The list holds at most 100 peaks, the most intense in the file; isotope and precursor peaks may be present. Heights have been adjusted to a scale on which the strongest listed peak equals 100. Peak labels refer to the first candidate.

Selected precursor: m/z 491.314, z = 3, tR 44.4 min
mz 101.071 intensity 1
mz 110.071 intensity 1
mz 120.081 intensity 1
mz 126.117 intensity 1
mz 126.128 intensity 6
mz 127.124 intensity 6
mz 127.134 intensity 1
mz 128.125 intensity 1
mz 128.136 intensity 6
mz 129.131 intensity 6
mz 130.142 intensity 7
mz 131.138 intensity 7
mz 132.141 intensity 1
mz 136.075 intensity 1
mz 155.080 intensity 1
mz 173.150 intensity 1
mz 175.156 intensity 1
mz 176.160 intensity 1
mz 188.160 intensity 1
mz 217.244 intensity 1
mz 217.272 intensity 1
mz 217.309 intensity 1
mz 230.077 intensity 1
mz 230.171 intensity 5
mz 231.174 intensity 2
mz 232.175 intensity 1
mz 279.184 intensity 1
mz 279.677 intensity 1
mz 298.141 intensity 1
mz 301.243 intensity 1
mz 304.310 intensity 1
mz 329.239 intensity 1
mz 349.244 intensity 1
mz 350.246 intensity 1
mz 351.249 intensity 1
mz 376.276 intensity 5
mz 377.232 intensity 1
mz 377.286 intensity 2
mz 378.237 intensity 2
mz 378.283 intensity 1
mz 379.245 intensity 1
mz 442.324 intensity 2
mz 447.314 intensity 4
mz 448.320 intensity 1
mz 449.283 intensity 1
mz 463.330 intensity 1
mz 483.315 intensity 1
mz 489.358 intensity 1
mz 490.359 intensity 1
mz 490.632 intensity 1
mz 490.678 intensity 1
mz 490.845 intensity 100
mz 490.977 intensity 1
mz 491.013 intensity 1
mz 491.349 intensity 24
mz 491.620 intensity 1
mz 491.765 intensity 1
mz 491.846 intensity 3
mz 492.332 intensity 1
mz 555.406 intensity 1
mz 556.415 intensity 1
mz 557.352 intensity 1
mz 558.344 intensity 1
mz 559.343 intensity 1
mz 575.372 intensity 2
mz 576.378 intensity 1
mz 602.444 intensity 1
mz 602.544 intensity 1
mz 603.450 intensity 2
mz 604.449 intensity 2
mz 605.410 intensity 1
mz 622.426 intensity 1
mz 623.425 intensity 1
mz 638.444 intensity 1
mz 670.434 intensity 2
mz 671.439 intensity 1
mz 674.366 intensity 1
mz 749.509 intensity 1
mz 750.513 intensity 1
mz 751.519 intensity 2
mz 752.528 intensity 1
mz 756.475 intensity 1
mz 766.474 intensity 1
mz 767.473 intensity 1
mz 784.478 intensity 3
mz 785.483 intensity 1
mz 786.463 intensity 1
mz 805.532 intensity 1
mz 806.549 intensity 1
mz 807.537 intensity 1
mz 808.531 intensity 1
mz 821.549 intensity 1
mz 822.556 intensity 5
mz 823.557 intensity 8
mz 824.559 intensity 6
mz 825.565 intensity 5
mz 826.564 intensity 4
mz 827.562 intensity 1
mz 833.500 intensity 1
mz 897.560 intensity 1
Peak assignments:
- y1, 376.276
- y2, 447.314
- y3, 575.372
- b1, 329.239
- b2, 442.324
- b3, 555.406
- b4, 670.434
- b5, 784.478
- b6, 897.560
- y3-17, 558.344
- y3-17(2+), 279.677
- b5-18, 766.474
- a1, 301.243
- Q immonium, 101.071
- cleaved tag, 230.171
- reporter, 126.117
- reporter, 126.128
- reporter, 127.124
- reporter, 127.134
- reporter, 128.125
- reporter, 128.136
- reporter, 129.131
- reporter, 130.142
- reporter, 131.138
- reporter+i, 132.141
- cleaved tag+i, 231.174
- cleaved tag+2i, 232.175
- y2+i, 448.320
- y3-17+i, 559.343
- y3+i, 576.378
- b4+i, 671.439
- b5-18+i, 767.473
- b5+i, 785.483
Top candidate: (+229.16)-VILDNLQAK(+229.16) (confidence 99%)
Mods: a TMT 6/10/11-plex tag on the N-terminus and a TMT 6/10/11-plex tag on K9; Chemical formula: C61[13C]8H120N14[15N]2O18; Calculated mass: 1470.9176 Da; Share of listed intensity explained: 28%; Backbone bonds with an ion: 8 of 8; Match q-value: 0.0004; From protein: von Willebrand factor A domain-containing protein 8 (Vwa8, A0A0G2K3W1); Residues: 1656-1664

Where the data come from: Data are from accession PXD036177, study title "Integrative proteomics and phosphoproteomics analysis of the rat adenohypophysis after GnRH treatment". Taxonomy: Rattus norvegicus. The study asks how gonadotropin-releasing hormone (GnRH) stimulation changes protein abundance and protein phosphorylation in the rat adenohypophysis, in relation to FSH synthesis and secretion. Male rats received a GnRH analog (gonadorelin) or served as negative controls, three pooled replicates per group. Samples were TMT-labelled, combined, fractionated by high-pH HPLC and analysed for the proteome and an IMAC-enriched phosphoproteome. Experimental condition: material: adenohypophysis; multiplexed conditions: negative control and GnRH (gonadorelin) treated. Protease: trypsin. These are HCD spectra acquired on Q Exactive HF.